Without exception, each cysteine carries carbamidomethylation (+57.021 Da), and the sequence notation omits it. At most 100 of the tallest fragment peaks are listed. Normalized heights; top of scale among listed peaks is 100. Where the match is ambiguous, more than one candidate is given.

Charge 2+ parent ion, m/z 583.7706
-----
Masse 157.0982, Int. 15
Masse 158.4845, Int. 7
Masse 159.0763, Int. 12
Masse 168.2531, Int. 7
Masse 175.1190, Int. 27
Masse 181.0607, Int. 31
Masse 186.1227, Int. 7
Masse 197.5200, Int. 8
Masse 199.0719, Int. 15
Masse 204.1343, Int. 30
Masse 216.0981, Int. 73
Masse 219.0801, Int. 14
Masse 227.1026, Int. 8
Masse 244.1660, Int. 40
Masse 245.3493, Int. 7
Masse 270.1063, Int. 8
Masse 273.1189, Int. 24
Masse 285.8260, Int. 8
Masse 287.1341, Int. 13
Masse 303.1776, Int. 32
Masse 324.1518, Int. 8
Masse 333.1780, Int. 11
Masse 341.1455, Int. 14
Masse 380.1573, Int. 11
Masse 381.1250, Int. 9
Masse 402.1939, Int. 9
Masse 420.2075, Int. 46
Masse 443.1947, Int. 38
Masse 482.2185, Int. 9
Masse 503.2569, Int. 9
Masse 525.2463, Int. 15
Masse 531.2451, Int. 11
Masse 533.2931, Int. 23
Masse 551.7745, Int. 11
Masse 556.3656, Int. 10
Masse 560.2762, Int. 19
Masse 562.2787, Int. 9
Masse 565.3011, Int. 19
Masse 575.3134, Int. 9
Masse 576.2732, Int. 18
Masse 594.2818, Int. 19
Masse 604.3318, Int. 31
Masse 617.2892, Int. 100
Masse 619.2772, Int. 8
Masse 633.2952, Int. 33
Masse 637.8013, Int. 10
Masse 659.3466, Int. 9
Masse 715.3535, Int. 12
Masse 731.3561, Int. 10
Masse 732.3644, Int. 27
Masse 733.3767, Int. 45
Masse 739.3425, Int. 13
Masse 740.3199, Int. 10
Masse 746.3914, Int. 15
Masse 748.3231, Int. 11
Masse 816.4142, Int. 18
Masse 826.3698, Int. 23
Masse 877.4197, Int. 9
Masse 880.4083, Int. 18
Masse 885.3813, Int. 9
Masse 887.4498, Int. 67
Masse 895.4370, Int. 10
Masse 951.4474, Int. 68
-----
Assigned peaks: 216.0981 (b2), 951.4474 (y9), 887.4498 (y9-CH4SO), 420.2075 (y4), 733.3767 (y7), 604.3318 (y6), 204.1343 (y2), 533.2931 (y5), 880.4083 (y8), 816.4142 (y8-CH4SO), 199.0719 (b2-NH3), 287.1341 (b3), 715.3535 (y7-H2O), 551.7745 (p-CH4SO 2+), 531.2451 (y10-H2O 2+), 333.1780 (y3), 402.1939 (y4-H2O), 270.1063 (b3-NH3), 186.1227 (y2-H2O)
Top hit: SQAM[Oxidation]EAISEGK (confident)
PTMs: oxidation on M4 | Chemical formula: C46H79N13O20S | Calculated mass: 1165.5285 Da | Precursor error: -1.6 ppm | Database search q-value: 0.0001 | Observed mass: 1165.527 Da | Order not fixed by the main ion series: S1-Q2, G10-K11

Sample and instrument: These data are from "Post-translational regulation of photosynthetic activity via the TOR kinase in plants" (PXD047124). The sample was obtained from Nicotiana benthamiana. Experimental condition: material: leaf; treatment: biotin labelling; extract: streptavidin enrichment of biotinylated proteins. Proteolysis: trypsin. Tandem mass spectra were obtained on Q Exactive by means of HCD fragmentation.